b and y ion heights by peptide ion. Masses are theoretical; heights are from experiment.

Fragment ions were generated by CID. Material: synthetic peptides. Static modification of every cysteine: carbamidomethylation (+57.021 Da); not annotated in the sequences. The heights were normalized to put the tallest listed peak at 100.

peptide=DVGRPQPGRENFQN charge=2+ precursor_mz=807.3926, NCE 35
picco 428.2252 int. 5 b4
picco 546.7809 int. 5 b10++
picco 603.8024 int. 2 b11++
picco 653.3365 int. 4 b6
picco 671.8342 int. 1 y11++
picco 677.3365 int. 3 b12++
picco 700.3449 int. 4 y12++
picco 741.3658 int. 75 b13++
picco 750.3893 int. 100 b7
picco 961.4486 int. 4 y8
picco 963.5119 int. 2 b9
picco 1186.5599 int. 10 y10

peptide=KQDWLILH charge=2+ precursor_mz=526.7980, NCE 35
picco 156.0768 int. 30 y1
picco 257.1608 int. 5 b2
picco 269.1608 int. 33 y2
picco 341.2078 int. 1 y5++
picco 372.1878 int. 18 b3
picco 382.2449 int. 18 y3
picco 392.7213 int. 2 b6++
picco 398.7213 int. 3 y6++
picco 449.2633 int. 6 b7++
picco 462.7505 int. 8 y7++
picco 495.3289 int. 31 y4
picco 558.2671 int. 5 b4
picco 671.3511 int. 10 b5
picco 681.4083 int. 24 y5
picco 784.4352 int. 39 b6
picco 796.4352 int. 29 y6
picco 897.5193 int. 100 b7
picco 924.4938 int. 52 y7

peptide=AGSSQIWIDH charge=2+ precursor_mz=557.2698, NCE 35
picco 216.0979 int. 5 b3
picco 271.1037 int. 20 y2
picco 303.1299 int. 8 b4
picco 342.1792 int. 2 y5++
picco 384.1878 int. 55 y3
picco 431.1885 int. 20 b5
picco 449.7245 int. 10 y7++
picco 493.2405 int. 20 y8++
picco 521.7513 int. 12 y9++
picco 544.2725 int. 45 b6
picco 570.2671 int. 100 y4
picco 683.3511 int. 62 y5
picco 730.3519 int. 27 b7
picco 811.4097 int. 18 y6
picco 843.4359 int. 8 b8
picco 898.4418 int. 12 y7
picco 958.4629 int. 10 b9
picco 985.4738 int. 2 y8

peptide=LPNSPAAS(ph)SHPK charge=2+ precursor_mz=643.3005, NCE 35
picco 211.1441 int. 2 b2
picco 244.1656 int. 12 y2
picco 325.1870 int. 3 b3
picco 381.2245 int. 2 y3
picco 389.1682 int. 5 y7++
picco 412.2191 int. 17 b4
picco 437.6946 int. 11 y8++
picco 468.2565 int. 8 y4
picco 481.2106 int. 3 y9++
picco 509.2718 int. 6 b5
picco 521.7213 int. 4 b10++
picco 538.2321 int. 34 y10++
picco 580.3090 int. 9 b6
picco 586.7584 int. 40 y11++
picco 635.2549 int. 100 y5
picco 651.3461 int. 1 b7
picco 706.2920 int. 15 y6
picco 777.3291 int. 8 y7
picco 818.3444 int. 2 b8
picco 874.3818 int. 20 y8
picco 961.4139 int. 8 y9
picco 1042.4353 int. 7 b10
picco 1075.4568 int. 4 y10
picco 1139.4882 int. 2 b11

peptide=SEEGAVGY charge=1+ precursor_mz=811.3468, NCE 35
picco 338.1711 int. 2 y3
picco 346.1245 int. 6 b3
picco 403.1460 int. 3 b4
picco 409.2082 int. 3 y4
picco 466.2296 int. 6 y5
picco 474.1831 int. 23 b5
picco 573.2515 int. 100 b6
picco 595.2722 int. 20 y6
picco 630.2729 int. 64 b7

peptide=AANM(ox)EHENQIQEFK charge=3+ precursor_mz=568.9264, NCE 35
picco 257.1244 int. 1 b3
picco 276.1448 int. 1 y4++
picco 294.1812 int. 10 y2
picco 332.6869 int. 3 y5++
picco 400.1556 int. 1 b7++
picco 404.1598 int. 3 b4
picco 423.2238 int. 4 y3
picco 457.1771 int. 4 b8++
picco 518.2589 int. 3 y8++
picco 533.2025 int. 5 b5
picco 551.2824 int. 27 y4
picco 577.7484 int. 3 b10++
picco 586.7884 int. 5 y9++
picco 641.7776 int. 9 b11++
picco 651.3097 int. 14 y10++
picco 664.3665 int. 16 y5
picco 670.2614 int. 3 b6
picco 706.2990 int. 13 b12++
picco 724.8274 int. 20 y11++
picco 779.8332 int. 1 b13++
picco 781.8488 int. 100 y12++
picco 792.4250 int. 3 y6
picco 817.3674 int. 18 y13++
picco 906.4680 int. 3 y7
picco 1041.4054 int. 3 b9

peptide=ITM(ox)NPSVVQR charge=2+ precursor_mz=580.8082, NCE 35
picco 175.1190 int. 6 y1
picco 215.1390 int. 6 b2
picco 294.6768 int. 1 y5++
picco 303.1775 int. 19 y2
picco 362.1744 int. 9 b3
picco 402.2459 int. 62 y3
picco 473.7424 int. 96 y8++
picco 476.2173 int. 32 b4
picco 501.3144 int. 26 y4
picco 524.2662 int. 85 y9++
picco 573.2701 int. 9 b5
picco 588.3464 int. 7 y5
picco 660.3021 int. 6 b6
picco 685.3992 int. 100 y6
picco 759.3705 int. 18 b7
picco 799.4421 int. 76 y7
picco 858.4390 int. 6 b8
picco 946.4775 int. 18 y8
picco 986.4976 int. 7 b9

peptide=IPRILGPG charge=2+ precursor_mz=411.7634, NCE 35
picco 173.0921 int. 29 y2
picco 211.1441 int. 4 b2
picco 230.1135 int. 38 y3
picco 297.2103 int. 1 b5++
picco 325.7210 int. 4 b6++
picco 343.1976 int. 6 y4
picco 355.2214 int. 100 y7++
picco 367.2452 int. 6 b3
picco 374.2474 int. 24 b7++
picco 456.2816 int. 4 y5
picco 480.3293 int. 11 b4
picco 593.4133 int. 58 b5
picco 612.3828 int. 17 y6
picco 650.4348 int. 47 b6
picco 709.4355 int. 47 y7

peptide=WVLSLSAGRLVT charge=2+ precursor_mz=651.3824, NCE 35
picco 219.1339 int. 2 y2
picco 286.1550 int. 5 b2
picco 399.2391 int. 10 b3
picco 486.2711 int. 28 b4
picco 488.3191 int. 2 y4
picco 542.3191 int. 57 b10++
picco 545.3406 int. 10 y5
picco 558.3428 int. 4 y11++
picco 591.8533 int. 100 b11++
picco 599.3552 int. 13 b5
picco 616.3777 int. 6 y6
picco 686.3872 int. 3 b6
picco 703.4097 int. 15 y7
picco 757.4243 int. 2 b7
picco 816.4938 int. 4 y8
picco 903.5258 int. 7 y9
picco 970.5469 int. 8 b9
picco 1016.6099 int. 11 y10
picco 1083.6310 int. 29 b10
picco 1182.6993 int. 3 b11

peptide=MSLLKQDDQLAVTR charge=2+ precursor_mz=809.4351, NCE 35
picco 276.1666 int. 4 y2
picco 332.1638 int. 14 b3
picco 375.2350 int. 7 y3
picco 445.2479 int. 6 b4
picco 446.2722 int. 12 y4
picco 559.3562 int. 8 y5
picco 573.3429 int. 4 b5
picco 587.3148 int. 25 y10++
picco 643.8568 int. 16 y11++
picco 687.4148 int. 63 y6
picco 700.3988 int. 14 y12++
picco 701.4014 int. 13 b6
picco 743.9149 int. 11 y13++
picco 802.4418 int. 23 y7
picco 816.4284 int. 3 b7
picco 917.4687 int. 43 y8
picco 931.4553 int. 45 b8
picco 1045.5272 int. 100 y9
picco 1059.5139 int. 2 b9
picco 1172.5980 int. 5 b10
picco 1173.6222 int. 38 y10
picco 1243.6351 int. 4 b11
picco 1286.7063 int. 5 y11
picco 1342.7035 int. 7 b12
picco 1443.7512 int. 2 b13

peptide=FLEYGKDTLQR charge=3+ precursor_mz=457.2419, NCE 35
picco 175.1190 int. 1 y1
picco 261.1598 int. 14 b2
picco 303.1775 int. 3 y2
picco 390.2024 int. 4 b3
picco 409.2299 int. 6 y7++
picco 416.2616 int. 3 y3
picco 427.2082 int. 1 b7++
picco 490.7616 int. 21 y8++
picco 517.3093 int. 1 y4
picco 553.2657 int. 1 b4
picco 555.2829 int. 100 y9++
picco 611.8250 int. 15 y10++
picco 632.3362 int. 2 y5